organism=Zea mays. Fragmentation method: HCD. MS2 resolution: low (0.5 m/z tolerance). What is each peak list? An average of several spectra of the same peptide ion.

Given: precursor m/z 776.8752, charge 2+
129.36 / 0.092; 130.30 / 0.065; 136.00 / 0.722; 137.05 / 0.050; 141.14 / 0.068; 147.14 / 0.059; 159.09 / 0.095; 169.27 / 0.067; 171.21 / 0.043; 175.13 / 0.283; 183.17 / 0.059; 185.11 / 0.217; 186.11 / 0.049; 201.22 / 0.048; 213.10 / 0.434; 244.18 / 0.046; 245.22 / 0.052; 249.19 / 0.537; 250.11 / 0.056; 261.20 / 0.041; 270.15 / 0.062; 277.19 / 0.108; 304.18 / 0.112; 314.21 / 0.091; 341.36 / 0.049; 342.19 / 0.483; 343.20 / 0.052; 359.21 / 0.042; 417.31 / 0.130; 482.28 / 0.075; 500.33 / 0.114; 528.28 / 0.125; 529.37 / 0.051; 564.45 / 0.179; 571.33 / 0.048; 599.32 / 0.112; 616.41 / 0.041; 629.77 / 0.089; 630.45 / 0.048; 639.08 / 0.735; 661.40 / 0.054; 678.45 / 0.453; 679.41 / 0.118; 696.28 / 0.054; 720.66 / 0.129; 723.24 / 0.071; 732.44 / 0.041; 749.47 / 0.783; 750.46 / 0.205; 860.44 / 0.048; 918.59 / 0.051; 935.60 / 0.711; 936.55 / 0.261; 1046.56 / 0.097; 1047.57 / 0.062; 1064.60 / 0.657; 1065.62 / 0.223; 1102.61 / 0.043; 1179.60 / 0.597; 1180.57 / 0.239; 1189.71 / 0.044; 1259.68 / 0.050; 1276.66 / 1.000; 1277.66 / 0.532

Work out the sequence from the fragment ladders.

In neutral form, the 2+ precursor at m/z 776.8752 has a mass of 1551.736 Da.

The y ladder begins at 19.018 (water plus a proton) and is read from the C-terminus:
y1 175.13: +156.11 = R
y2 304.18: +129.05 = E
y3 417.31: +113.13 = L/I
y4 564.45: +147.14 = F
y5 678.45: +114.00 = N
y6 749.47: +71.02 = A
y7 935.60: +186.13 = W
y8 1064.60: +129.00 = E
y9 1179.60: +115.00 = D
y10 1276.66: +97.06 = P
Remainder from the last y ion to MH+: 276.08 = maybe E + F, or E + M(+15.99), or L/I + Y; order not shown

Combined: [276.08 Da]PDEWANFLER. These steps give only the mass of each gap. Leu and Ile weigh the same, so both are written L.

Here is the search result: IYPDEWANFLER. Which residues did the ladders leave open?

Gap 276.08 -> IY (276.147)
Peptide mass: 1551.736 Da (calculated).

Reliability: 0.99
Explained peaks:
136.00,imm. Y
159.09,imm. W
175.13,y1
249.19,a2
277.19,b2
304.18,y2
417.31,y3
564.45,y4
639.08,y10^2+
661.40,y5-17
678.45,y5
679.41,y5 iso1
720.66,y11^2+
732.44,y6-17
749.47,y6
750.46,y6 iso1
918.59,y7-17
935.60,y7
936.55,y7 iso1
1046.56,y8-18
1064.60,y8
1065.62,y8 iso1
1179.60,y9
1180.57,y9 iso1
1259.68,y10-17
1276.66,y10
1277.66,y10 iso1